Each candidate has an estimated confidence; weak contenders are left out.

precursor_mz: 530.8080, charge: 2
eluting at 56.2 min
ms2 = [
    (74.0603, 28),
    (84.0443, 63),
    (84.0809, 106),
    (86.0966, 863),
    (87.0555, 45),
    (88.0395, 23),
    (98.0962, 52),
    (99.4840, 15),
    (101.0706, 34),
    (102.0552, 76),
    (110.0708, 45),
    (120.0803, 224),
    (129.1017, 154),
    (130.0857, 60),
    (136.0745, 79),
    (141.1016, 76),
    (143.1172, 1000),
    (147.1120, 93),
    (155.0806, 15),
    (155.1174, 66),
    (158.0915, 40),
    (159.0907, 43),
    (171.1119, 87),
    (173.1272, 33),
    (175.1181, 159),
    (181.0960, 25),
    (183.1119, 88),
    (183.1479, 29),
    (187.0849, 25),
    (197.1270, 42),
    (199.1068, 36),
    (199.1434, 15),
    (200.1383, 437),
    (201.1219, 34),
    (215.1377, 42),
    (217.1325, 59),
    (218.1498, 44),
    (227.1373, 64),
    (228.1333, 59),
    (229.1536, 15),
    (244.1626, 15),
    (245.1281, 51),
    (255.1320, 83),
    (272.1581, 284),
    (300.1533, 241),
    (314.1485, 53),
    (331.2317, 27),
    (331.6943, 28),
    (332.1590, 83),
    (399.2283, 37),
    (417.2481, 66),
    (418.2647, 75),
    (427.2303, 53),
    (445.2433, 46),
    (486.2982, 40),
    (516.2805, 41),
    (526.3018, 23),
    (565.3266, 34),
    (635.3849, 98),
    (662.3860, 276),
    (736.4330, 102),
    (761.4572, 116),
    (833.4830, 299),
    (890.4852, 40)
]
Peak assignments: {"Imm-E-H2O": 84.0443, "Imm-K-NH3": 84.0809, "Imm-L/I": 86.0966, "Imm-E": 102.0552, "Imm-F": 120.0803, "y1-H2O": 129.1017, "y1-NH3": 130.0857, "a1": 143.1172, "y1": 147.1120, "b1": 171.1119, "int(VP)": 197.1270, "y2-H2O": 200.1383, "y2-NH3": 201.1219, "int(PF-CO)": 217.1325, "y2": 218.1498, "int(PF)": 245.1281, "a2": 272.1581, "b2": 300.1533, "int(PFS-H2O)": 314.1485, "y3": 331.2317, "y6^2+": 331.6943, "int(PFS)": 332.1590, "b3": 399.2283, "y4": 418.2647, "int(PFSL)": 445.2433, "int(PFSLA)": 516.2805, "y5": 565.3266, "y6": 662.3860, "y7": 761.4572, "y8": 890.4852}
First choice: (cam)-LEVPFSLAK (85%)
Formula: C50H81N11O14
Mass error: +4.7 ppm
Intensity explained: 71%
From protein: Uncharacterized protein (PTTT1_LOCUS52371, A0A8J9X8J5)
Location: 94-102
Protein's organism: Phaeodactylum tricornutum

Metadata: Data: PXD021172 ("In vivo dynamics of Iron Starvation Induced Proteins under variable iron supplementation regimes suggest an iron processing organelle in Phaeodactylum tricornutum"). Species of origin: Phaeodactylum tricornutum. The sample: material: cells. The proteins had been digested by trypsin. Mass spectrometer used: Q Exactive Plus.